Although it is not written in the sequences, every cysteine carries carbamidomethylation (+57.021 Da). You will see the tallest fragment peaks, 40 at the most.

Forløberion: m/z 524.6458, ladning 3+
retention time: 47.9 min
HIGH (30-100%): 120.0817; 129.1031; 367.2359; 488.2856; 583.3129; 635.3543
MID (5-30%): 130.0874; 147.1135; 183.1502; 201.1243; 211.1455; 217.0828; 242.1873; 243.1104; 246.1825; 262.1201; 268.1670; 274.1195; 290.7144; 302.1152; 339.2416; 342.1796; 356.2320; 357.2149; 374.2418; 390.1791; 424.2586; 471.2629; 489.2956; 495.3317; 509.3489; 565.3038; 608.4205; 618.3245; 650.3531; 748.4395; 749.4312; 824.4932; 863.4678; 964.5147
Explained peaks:
y1 +K	147.1135
y2 +V	246.1825
y3 +Q	374.2418
y4 +N	488.2856
y5 +F	635.3543
y6 +L	748.4395
y7 +D	863.4678
y8 +T	964.5147
b2 +LK	242.1873
b3 +P	339.2416
b5 +LG	509.3489
b6 +V	608.4205
b8 +TD	824.4932
y1-H2O	129.1031
y1-NH3	130.0874
y3-H2O	356.2320
y3-NH3	357.2149
y4-NH3	471.2629
y5-NH3	618.3245
int. PL-CO	183.1502
int. VT	201.1243
int. PL	211.1455
int. TD	217.0828
int. NQ	243.1104
int. FN	262.1201
int. PLG	268.1670
int. NQV	342.1796
int. PLGV	367.2359
int. FNQ	390.1791
int. PLGVTD	583.3129
imm(F)	120.0817
Candidate: LKPLGVTDLFNQVK [99%]
Modified residues: none
Molecular formula: C73H122N18O20
Precursor mass error: +4.6 ppm
Intensity explained: 87%
Neutral mass: 1570.916 Da
Residues whose order the peaks leave open: L1-K2, L4-G5

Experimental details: Organism(s): Homo sapiens. MS2 fragmentation method: HCD.